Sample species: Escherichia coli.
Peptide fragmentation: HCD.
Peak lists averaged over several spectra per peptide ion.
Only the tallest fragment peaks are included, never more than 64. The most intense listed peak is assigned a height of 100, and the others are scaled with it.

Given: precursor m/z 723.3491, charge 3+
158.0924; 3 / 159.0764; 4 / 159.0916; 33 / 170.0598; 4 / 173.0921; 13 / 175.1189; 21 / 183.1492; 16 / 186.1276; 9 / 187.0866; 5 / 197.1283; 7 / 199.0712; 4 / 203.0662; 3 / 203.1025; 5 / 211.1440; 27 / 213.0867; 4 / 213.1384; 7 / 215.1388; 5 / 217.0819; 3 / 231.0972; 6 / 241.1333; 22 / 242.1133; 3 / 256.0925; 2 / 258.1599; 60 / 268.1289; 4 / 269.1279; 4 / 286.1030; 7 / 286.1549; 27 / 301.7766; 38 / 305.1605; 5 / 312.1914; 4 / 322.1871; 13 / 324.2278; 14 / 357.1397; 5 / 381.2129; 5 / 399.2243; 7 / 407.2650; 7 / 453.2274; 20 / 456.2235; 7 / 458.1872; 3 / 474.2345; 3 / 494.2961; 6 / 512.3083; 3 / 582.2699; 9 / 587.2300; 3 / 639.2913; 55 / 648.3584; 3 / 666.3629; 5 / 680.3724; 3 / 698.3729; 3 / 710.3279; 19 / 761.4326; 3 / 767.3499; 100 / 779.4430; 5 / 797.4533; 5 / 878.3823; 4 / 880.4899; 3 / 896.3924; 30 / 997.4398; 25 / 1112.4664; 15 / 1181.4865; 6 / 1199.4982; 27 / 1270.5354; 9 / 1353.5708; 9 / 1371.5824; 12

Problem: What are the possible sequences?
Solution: WVSTPLITASDTEGAGEMFR
Confidence: 0.99

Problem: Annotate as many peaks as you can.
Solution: 767.3499 y7, 258.1599 a2, 639.2913 y5, 159.0916 W immonium, 896.3924 y8, 211.1440 internal-PL, 1199.4982 y11, 286.1549 b2, 997.4398 y9, 175.1189 y1, 453.2274 y3, 710.3279 y6, 183.1492 internal-PL-CO, 1112.4664 y10, 324.2278 internal-PLI, 173.0921 internal-TA, 322.1871 y2, 1371.5824 y13, 1270.5354 y12, 1353.5708 y13-H2O, 582.2699 y4, 456.2235 b4-H2O, 197.1283 internal-IT-H2O, 399.2243 internal-STPL, 1181.4865 y11-H2O, 231.0972 internal-TE, 666.3629 b6-H2O, 779.4430 b7-H2O, 215.1388 internal-IT, 203.1025 internal-TE-CO, 305.1605 y2-NH3, 797.4533 b7, 199.0712 internal-DT-H2O, 213.0867 internal-TE-H2O, 878.3823 y8-H2O, 312.1914 internal-TPL, 159.0764 internal-AS, 880.4899 b8-H2O, 158.0924 y1-NH3, 474.2345 b4, 217.0819 internal-DT, 203.0662 internal-SD

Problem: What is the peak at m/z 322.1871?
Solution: It is y2 at m/z 322.1871: the last 2 residues (FR), charge 1+.